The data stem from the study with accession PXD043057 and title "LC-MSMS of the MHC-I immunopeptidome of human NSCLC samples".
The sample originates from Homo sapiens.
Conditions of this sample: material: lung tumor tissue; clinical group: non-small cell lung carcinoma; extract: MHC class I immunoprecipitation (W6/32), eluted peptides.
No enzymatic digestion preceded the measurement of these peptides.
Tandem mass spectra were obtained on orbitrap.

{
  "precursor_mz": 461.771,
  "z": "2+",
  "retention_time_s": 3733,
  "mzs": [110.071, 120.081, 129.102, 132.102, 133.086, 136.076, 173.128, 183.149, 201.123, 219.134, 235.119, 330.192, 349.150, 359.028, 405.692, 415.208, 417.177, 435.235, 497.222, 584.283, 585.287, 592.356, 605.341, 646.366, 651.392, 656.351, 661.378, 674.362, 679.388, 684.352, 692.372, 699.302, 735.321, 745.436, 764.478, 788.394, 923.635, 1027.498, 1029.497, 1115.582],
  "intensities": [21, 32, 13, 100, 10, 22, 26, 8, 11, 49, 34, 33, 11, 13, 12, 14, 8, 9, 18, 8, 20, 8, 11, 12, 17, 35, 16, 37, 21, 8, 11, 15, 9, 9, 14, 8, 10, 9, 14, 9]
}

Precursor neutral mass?
921.527 Da. Working: subtract the proton mass 1.00728 from the m/z, then multiply by 2.

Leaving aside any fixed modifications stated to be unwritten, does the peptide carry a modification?
No.

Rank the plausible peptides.
* HPLSLGSVL [secure]

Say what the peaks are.
110.07 -> imm H, 132.10 -> y1, 235.12 -> b2, 330.19 -> b3-18, 435.24 -> b4, 605.34 -> b6, 674.36 -> b7-18, 692.37 -> b7

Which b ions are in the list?
b2, b4, b6 and b7.